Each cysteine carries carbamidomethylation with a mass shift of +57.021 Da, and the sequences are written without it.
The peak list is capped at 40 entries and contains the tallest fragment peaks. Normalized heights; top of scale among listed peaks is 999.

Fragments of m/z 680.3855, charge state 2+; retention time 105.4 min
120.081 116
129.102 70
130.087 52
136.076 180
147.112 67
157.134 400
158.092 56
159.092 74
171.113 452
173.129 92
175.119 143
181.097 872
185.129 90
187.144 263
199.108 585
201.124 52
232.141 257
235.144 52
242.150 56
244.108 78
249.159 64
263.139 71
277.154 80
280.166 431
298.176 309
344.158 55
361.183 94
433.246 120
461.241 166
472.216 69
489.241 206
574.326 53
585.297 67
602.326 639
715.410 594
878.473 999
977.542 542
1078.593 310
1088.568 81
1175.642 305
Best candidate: AIPTVYILQEGR, confident
Elemental formula: C62H102N16O18 | Explained intensity: 90% | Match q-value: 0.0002 | From protein: Thioredoxin (PMI2169, B4F1N7)
Assignments: y(1)+ = 175.119; y(2)+ = 232.141; y(3)+ = 361.183; y(4)+ = 489.241; y(5)+ = 602.326; y(6)+ = 715.410; y(7)+ = 878.473; y(8)+ = 977.542; y(9)+ = 1078.593; y(10)+ = 1175.642; b(2)+ = 185.129; y(1)-NH3+ = 158.092; y(3)-NH3+ = 344.158; y(4)-NH3+ = 472.216; y(5)-NH3+ = 585.297; a(2)+ = 157.134; internal-PT-CO = 171.113; internal-TV-CO = 173.129; internal-PT-H2O = 181.097; internal-PT = 199.108; internal-TV = 201.124; internal-VY-CO = 235.144; internal-LQ = 242.150; internal-YI-CO = 249.159; internal-VY = 263.139; internal-YI = 277.154; internal-PTV-H2O = 280.166; internal-PTV = 298.176; internal-PTVY = 461.241; internal-PTVYI = 574.326; immonium Y = 136.076

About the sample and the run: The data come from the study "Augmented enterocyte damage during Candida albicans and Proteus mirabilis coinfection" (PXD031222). The study covers Candida albicans and Proteus mirabilis HI4320. The sample: strain: HI4320; medium: KBM cell culture medium; treatment: none (unconditioned medium); time: 5 h. Enzyme used for proteolysis: trypsin. Recorded on Q Exactive HF.